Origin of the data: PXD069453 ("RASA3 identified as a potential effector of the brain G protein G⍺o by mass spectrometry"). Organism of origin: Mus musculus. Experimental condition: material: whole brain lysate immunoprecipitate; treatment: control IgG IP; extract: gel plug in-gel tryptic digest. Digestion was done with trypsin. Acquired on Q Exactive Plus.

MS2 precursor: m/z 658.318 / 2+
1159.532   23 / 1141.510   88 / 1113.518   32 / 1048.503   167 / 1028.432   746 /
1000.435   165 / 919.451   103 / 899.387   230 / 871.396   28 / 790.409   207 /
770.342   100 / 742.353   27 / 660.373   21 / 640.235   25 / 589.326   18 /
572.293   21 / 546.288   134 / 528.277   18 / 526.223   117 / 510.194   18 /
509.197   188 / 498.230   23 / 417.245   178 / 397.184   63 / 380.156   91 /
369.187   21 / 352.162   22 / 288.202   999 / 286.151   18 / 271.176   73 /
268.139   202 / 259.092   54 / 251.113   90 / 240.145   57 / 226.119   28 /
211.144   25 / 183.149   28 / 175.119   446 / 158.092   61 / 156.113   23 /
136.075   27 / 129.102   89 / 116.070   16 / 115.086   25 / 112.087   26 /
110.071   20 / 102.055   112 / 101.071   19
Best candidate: (pyro)-QREEMLEEIR
Reliability: 99%
Next best: none found
Modified residues: cyclisation to pyroglutamate on the N-terminus | Chemical formula: C54H90N16O20S | Monoisotopic mass: 1314.6238 Da | Matched intensity: 92% | Backbone bonds with an ion: 7 of 9 | Residues whose order the peaks leave open: Q1-R2, M5-L6
What each peak is:
| m/z | ion |
|---|---|
| 101.071 | imm. Q |
| 102.055 | imm. E |
| 112.087 | imm. R-17 |
| 158.092 | y1-17 |
| 175.119 | y1 |
| 240.145 | a2 |
| 251.113 | b2-17 |
| 259.092 | internal-EE |
| 268.139 | b2 |
| 271.176 | y2-17 |
| 286.151 | internal-RE |
| 288.202 | y2 |
| 369.187 | a3 |
| 380.156 | b3-17 |
| 397.184 | b3 |
| 417.245 | y3 |
| 498.230 | a4 |
| 509.197 | b4-17 |
| 526.223 | b4 |
| 528.277 | y4-18 |
| 546.288 | y4 |
| 640.235 | b5-17 |
| 742.353 | a6 |
| 770.342 | b6 |
| 790.409 | y6 |
| 871.396 | a7 |
| 899.387 | b7 |
| 919.451 | y7 |
| 1000.435 | a8 |
| 1028.432 | b8 |
| 1048.503 | y8 |
| 1113.518 | a9 |
| 1141.510 | b9 |